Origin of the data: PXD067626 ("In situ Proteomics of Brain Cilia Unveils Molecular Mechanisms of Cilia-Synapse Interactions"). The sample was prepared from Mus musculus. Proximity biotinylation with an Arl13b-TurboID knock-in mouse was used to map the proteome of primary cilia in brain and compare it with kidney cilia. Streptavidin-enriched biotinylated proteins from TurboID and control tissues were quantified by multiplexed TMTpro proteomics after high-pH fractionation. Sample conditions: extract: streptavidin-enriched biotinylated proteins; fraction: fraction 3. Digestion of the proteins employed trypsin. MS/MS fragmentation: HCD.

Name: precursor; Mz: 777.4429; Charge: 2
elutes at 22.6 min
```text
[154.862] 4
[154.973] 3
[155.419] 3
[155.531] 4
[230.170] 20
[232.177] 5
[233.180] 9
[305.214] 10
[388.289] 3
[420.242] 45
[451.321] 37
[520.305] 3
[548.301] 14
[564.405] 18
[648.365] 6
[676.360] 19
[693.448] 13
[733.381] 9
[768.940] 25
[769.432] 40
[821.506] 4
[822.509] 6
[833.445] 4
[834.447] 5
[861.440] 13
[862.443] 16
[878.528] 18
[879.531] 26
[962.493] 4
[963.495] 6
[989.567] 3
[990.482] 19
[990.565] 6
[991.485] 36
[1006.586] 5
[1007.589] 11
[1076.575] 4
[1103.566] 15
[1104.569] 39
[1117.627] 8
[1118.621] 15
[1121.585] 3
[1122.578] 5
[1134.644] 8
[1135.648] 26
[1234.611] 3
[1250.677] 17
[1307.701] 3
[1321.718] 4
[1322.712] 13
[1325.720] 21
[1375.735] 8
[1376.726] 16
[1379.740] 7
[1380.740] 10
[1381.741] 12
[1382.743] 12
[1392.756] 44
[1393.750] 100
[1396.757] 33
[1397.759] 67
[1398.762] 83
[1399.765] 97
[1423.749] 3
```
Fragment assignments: y1 (451.32), y2 (564.41), y3 (693.45), y4 (821.51), y5 (878.53), y6 (1006.59), y7 (1134.64), b1 (420.24), b2 (548.30), b3 (676.36), b4 (733.38), b5 (861.44), b6 (990.48), b7 (1103.57), y6-NH3 (989.57), y7-NH3 (1117.63), a2 (520.31), a3 (648.37), a5 (833.45), a6 (962.49), whole tag (305.21)
Call: (+304.21)-DQQGQELK(+304.21) 99%
Precursor mass error: +0.4 ppm; Explained intensity: 24%; Cleavages seen: 7 of 7; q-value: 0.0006; Protein: Oxidation resistance protein 1 (Oxr1, Q4KMM3); Location: 478-485; Measured neutral mass: 1552.871 Da; Stretches of unproven order: none